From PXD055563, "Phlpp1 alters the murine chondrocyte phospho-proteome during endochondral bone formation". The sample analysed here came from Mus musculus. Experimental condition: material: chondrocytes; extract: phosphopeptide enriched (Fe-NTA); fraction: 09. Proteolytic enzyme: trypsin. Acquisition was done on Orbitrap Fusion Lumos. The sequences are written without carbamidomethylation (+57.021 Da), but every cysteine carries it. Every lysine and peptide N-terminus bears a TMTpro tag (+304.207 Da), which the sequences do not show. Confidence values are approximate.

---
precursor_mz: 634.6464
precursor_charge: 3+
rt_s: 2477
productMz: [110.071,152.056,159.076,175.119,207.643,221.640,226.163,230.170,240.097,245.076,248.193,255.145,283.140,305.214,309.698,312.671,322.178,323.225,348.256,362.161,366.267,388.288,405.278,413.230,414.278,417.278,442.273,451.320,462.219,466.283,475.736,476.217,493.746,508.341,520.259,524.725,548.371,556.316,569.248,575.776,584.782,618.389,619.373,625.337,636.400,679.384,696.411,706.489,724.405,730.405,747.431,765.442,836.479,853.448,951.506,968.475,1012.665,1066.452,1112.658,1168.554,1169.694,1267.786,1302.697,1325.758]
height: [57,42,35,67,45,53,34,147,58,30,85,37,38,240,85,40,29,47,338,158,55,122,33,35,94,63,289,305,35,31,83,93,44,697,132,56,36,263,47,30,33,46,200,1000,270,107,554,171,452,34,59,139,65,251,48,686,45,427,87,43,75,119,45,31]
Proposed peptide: HNS[+79.9663]VEDAEQGK [secure, 99%]
Modifications: phosphorylation on S3; Elemental formula: C64[13C]14H127N18[15N]4O30P; Theoretical neutral mass: 1900.9177 Da; Precursor error: -0.2 ppm; Bonds covered: 9 of 10; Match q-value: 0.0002; Protein match: BTB/POZ domain-containing protein KCTD4 (Kctd4, Q9D7X1); Residues: 18-28; Order taken from the database: V4-E5
Fragment matches: 110.071 Imm-H, 221.640 b1++, 226.163 y1++, 245.076 ED internal, 305.214 whole tag, 362.161 b3++, 414.278 a1, 442.273 b1, 451.320 y1, 476.217 b5++, 508.341 y2, 520.259 b7-H3PO4++, 524.725 b6-H2O++, 556.316 b2, 569.248 b7++, 584.782 b8-H3PO4++, 618.389 y3-H2O, 619.373 y3-NH3, 625.337 b3-H3PO4, 636.400 y3, 724.405 b4-H3PO4, 747.431 y4-H2O, 765.442 y4, 836.479 y5, 853.448 b5-H3PO4, 951.506 y6, 968.475 b6-H3PO4, 1066.452 b6, 1168.554 b8-H3PO4